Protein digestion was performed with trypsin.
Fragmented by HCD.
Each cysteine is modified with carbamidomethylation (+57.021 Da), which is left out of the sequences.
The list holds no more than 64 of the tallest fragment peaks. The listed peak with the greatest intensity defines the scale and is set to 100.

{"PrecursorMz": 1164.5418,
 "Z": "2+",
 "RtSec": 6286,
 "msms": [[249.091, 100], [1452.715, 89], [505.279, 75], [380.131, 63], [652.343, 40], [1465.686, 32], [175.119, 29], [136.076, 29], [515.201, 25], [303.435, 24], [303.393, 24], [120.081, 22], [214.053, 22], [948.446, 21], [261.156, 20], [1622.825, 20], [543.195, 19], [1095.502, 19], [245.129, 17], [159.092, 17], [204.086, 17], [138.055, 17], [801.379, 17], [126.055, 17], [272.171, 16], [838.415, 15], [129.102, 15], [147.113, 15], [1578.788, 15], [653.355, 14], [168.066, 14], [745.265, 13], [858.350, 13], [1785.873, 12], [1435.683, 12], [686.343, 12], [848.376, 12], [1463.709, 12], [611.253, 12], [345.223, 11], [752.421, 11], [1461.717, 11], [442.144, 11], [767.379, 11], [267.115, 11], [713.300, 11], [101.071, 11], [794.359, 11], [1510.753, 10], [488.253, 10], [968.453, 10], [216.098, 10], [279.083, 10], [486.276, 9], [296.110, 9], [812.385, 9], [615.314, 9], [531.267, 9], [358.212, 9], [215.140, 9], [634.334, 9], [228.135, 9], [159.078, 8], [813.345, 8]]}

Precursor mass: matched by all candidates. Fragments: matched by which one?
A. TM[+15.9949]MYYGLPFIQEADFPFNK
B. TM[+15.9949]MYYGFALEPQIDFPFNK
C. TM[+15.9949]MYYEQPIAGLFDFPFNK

Chosen: A (TM[+15.9949]MYYGLPFIQEADFPFNK). Matched fragment ions of the b and y series: 13 for A, 10 for B and 10 for C.

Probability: 0.95
Peaks accounted for: 101.071 (immonium Q) | 120.081 (immonium F) | 129.102 (y1-H2O) | 136.076 (immonium Y) | 147.113 (y1) | 245.129 (int. PF) | 249.091 (b2) | 261.156 (y2) | 279.083 (int. M[+15.9949]M) | 358.212 (int. LPF) | 380.131 (b3) | 442.144 (int. M[+15.9949]MY) | 488.253 (y4-NH3) | 505.279 (y4) | 515.201 (a4) | 543.195 (b4) | 615.314 (int. PFIQE) | 652.343 (y5) | 745.265 (b6-H2O) | 767.379 (y6) | 838.415 (y7) | 858.350 (b7-H2O) | 1095.502 (y9) | 1435.683 (y12-NH3) | 1452.715 (y12) | 1622.825 (y14) | 1785.873 (y15)